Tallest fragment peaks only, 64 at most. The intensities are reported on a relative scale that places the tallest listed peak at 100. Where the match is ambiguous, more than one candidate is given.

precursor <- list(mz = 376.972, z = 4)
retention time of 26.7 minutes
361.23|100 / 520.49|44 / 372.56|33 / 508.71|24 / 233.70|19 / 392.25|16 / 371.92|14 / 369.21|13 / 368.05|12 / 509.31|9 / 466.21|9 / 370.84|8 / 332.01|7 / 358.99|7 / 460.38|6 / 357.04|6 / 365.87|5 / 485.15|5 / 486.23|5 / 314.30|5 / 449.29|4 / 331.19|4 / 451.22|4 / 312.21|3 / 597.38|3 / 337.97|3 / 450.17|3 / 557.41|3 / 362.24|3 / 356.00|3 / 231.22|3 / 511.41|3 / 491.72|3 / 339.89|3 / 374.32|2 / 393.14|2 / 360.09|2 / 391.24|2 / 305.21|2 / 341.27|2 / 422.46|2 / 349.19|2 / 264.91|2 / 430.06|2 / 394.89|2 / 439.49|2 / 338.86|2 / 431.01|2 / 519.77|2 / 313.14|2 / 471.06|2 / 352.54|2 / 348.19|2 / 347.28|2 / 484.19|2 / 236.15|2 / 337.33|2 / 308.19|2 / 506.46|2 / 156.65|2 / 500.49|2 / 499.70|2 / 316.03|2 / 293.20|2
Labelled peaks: {"y2 +HR": 312.21, "y3 +G": 369.21, "y4 +P": 466.21, "y4 2+": 233.70, "y9 2+": 508.71, "y10 3+ +P": 371.92, "b1 +(+304.21)-S": 392.25, "b7 2+": 520.49, "prec-H2O 4+": 372.56, "b1 isotope": 393.14}
Best match: (+304.21)-SPPTRPVPGHR
Confidence in the match: confident
Also possible: none in contention
Molecular formula: C60[13C]7H110N20[15N]2O17
Calculated mass: 1503.8595 Da
Explained intensity: 40%
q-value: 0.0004
Species: Homo sapiens

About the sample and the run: The biological material was derived from Homo sapiens. The sample: strain: neuroblastoma cell line expressing inducible ALK-BirA*; material: cells; extract: streptavidin pull-down of biotinylated proteins. Peptides were produced with trypsin as the protease. Fragmentation by CID; spectra measured on Orbitrap Fusion Lumos. Fragment m/z values are accurate only to about 0.5.